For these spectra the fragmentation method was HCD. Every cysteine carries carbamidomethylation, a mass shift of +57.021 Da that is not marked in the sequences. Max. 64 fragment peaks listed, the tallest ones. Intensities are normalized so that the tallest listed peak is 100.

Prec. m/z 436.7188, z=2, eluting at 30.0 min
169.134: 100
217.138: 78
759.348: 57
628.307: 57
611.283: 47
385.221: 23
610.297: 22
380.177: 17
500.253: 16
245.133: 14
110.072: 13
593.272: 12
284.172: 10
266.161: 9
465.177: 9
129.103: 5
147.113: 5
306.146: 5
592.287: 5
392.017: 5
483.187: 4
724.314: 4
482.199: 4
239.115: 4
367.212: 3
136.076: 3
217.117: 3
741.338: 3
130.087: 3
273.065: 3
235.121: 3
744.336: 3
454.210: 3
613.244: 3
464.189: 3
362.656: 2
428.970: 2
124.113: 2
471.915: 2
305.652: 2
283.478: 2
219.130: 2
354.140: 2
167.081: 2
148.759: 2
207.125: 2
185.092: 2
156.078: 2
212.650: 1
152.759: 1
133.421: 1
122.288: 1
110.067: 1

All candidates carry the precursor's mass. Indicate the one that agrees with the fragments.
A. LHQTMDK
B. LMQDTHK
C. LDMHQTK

B, LMQDTHK.

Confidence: 0.99
Annotation:
147.113: y1
284.172: y2
385.221: y3
500.253: y4
628.307: y5
759.348: y6
380.177: y6(2+)
245.133: b2
129.103: y1-H2O
130.087: y1-NH3
266.161: y2-H2O
367.212: y3-H2O
610.297: y5-H2O
611.283: y5-NH3
305.652: y5-H2O(2+)
306.146: y5-NH3(2+)
741.338: y6-H2O
217.138: a2
239.115: TH internal
354.140: DTH internal
482.199: QDTH internal
110.072: imm(H)